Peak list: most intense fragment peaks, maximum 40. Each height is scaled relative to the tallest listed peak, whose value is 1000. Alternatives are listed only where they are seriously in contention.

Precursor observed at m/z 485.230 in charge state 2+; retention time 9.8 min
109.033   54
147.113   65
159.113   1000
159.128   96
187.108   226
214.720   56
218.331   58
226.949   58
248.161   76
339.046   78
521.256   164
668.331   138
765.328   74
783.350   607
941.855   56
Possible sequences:
#1 SVDFSGETK | 99%
PTMs: none
Chemical formula: C41H64N10O17
Theoretical neutral mass: 968.4451 Da
Backbone bonds with an ion: 5 of 8
Organism: Eubacterium maltosivorans
Order not fixed by the main ion series: S1-V2, S5-E7
Fragment assignments:
109.033   54 = unknown
147.113   65 = y1+
159.113   1000 = a2+
159.128   96 = unknown
187.108   226 = b2+
214.720   56 = unknown
218.331   58 = unknown
226.949   58 = unknown
248.161   76 = y2+
339.046   78 = unknown
521.256   164 = y5+
668.331   138 = y6+
765.328   74 = unknown
783.350   607 = y7+
941.855   56 = unknown

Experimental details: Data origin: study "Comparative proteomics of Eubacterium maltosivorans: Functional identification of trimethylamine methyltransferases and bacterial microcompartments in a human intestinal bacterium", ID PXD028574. The sample derives from Eubacterium maltosivorans. Cell pellets were sonicated, reduced (DTT), denatured (urea), alkylated (acrylamide), cleaned up by PAC on speedbeads, trypsin-digested overnight; peptides analysed by nanoLC-MS/MS on an Orbitrap Exploris 480. The digesting enzyme was trypsin. Acquired on Orbitrap Exploris 480 with HCD.